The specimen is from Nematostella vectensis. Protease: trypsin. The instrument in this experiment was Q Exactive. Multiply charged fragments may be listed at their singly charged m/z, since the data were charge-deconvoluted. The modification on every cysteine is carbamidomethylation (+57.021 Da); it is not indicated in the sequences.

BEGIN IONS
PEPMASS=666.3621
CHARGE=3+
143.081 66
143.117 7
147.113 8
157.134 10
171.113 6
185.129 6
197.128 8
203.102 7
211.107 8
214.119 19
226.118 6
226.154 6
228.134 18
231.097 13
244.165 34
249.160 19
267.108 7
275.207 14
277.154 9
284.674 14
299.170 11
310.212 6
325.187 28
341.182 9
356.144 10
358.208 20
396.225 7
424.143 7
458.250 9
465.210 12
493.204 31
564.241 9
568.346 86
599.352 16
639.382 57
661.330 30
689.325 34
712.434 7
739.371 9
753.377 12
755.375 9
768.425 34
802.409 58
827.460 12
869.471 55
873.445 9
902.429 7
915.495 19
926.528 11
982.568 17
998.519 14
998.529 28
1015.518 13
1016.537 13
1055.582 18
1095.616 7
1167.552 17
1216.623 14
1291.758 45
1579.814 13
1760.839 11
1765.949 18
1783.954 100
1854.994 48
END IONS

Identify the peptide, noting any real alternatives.
[+43.0058]-VAPEEHPVLLTEAPLNPK, 0.85

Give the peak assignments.
147.11 is y(1), 244.17 is y(2), 358.21 is y(3), 568.35 is y(5), 284.67 is y(5)++, 639.38 is y(6), 768.43 is y(7), 869.47 is y(8), 1291.76 is y(12), 1783.95 is y(16), 1854.99 is y(17), 143.08 is b(1), 214.12 is b(2), 902.43 is b(8), 1015.52 is b(9), 226.15 is y(2)-H2O, 341.18 is y(3)-NH3, 1765.95 is y(16)-H2O, 197.13 is internal PV, 203.10 is internal TE-CO, 228.13 is internal LN, 231.10 is internal TE, 267.11 is internal EH, 310.21 is internal PVL, 325.19 is internal PLN, 356.14 is internal PEE, 396.23 is internal APLN, 493.20 is internal PEEH, 689.33 is internal PEEHPV

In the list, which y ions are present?
y1, y2, y3, y5, y6, y7, y8, y12, y16 and y17.

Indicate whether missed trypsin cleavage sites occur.
Zero.